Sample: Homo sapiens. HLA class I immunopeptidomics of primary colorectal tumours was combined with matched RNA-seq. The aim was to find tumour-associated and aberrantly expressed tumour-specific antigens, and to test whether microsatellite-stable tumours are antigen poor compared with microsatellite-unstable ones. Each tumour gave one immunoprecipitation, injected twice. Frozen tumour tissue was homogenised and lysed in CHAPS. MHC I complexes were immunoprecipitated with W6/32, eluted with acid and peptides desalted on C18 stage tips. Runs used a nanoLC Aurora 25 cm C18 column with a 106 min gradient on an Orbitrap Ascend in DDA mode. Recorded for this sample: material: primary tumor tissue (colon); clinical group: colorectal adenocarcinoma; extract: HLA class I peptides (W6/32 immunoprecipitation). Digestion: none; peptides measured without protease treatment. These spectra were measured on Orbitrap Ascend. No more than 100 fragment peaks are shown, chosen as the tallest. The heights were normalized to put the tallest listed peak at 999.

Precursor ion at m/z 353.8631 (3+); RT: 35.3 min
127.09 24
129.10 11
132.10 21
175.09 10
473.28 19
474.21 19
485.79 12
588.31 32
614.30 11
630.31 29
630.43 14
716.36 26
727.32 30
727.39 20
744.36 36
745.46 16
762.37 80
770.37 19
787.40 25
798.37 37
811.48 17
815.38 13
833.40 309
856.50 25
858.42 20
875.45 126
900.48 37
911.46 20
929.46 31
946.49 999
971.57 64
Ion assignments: 946.49 = y8, 875.45 = y7, 588.31 = y5, 929.46 = y8-NH3, 132.10 = y1, 727.39 = y6-NH3, 858.42 = y7-NH3, 911.46 = b8-NH3, 473.28 = y4, 474.21 = internal-AMRD
Proposed peptide: IAMRDRNAL
Match confidence: 0.99
Error: +1.9 ppm; Intensity explained: 61%; Protein match: Lymphoid-specific helicase (HELLS, Q9NRZ9); Protein's organism: Homo sapiens; Neutral mass: 1058.567 Da; Order not shown by the fragments: M3-R4, R6-A8